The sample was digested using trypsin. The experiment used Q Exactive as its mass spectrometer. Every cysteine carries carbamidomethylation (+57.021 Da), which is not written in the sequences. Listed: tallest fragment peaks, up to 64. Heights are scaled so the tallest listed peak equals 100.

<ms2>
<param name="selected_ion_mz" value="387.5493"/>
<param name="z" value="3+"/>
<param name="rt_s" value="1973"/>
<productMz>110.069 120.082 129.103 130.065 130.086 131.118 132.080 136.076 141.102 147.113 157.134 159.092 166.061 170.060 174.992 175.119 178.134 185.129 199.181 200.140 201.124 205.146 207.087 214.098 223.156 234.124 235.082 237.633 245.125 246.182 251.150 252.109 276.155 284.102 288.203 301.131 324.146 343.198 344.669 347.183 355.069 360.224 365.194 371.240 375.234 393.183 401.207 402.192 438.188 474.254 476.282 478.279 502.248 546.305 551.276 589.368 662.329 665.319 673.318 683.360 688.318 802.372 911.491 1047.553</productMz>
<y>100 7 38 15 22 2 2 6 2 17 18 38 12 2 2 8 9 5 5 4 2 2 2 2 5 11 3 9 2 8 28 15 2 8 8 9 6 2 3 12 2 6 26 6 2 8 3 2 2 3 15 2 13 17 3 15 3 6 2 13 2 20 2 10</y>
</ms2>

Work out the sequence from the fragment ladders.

In neutral form, the 3+ precursor at m/z 387.5493 has a mass of 1159.626 Da.

y series (read from the C-terminus; start 19.018, water plus a proton):
y1 147.113: +128.095 = K
y2 246.182: +99.069 = V
y3 360.224: +114.042 = N
y4 546.305: +186.081 = W
y5 683.360: +137.055 = H
y(n) 1047.553: +364.193 = a gap (residues unknown)
Delta mass, final y ion to intact peptide (MH+): 113.08 = L/I

Here is the b series, read from the N-terminus and starting from a proton (1.007):
b2 251.150: +250.143 = a gap consistent with H + L/I
b3 365.194: +114.044 = N
b4 478.279: +113.085 = L/I

Given the precursor mass, the b ion at 251.150 and the y ion at 1047.553 break bonds that are 137.06 apart: H

The match is the peptide LHNLHWNVK. Its calculated mass is 1159.625 Da. Telling L from I takes more than these masses.

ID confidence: 99%
Peak labels: 110.069 is Imm-H | 129.103 is y1-H2O | 130.086 is y1-NH3 | 147.113 is y1 | 159.092 is Imm-W | 223.156 is a2 | 246.182 is y2 | 251.150 is b2 | 252.109 is int. HN | 301.131 is int. WN | 324.146 is int. HW | 343.198 is y3-NH3 | 347.183 is b3-H2O | 360.224 is y3 | 365.194 is b3 | 401.207 is b6²⁺ | 438.188 is int. HWN | 478.279 is b4 | 546.305 is y4 | 551.276 is int. NLHW | 683.360 is y5 | 1047.553 is y8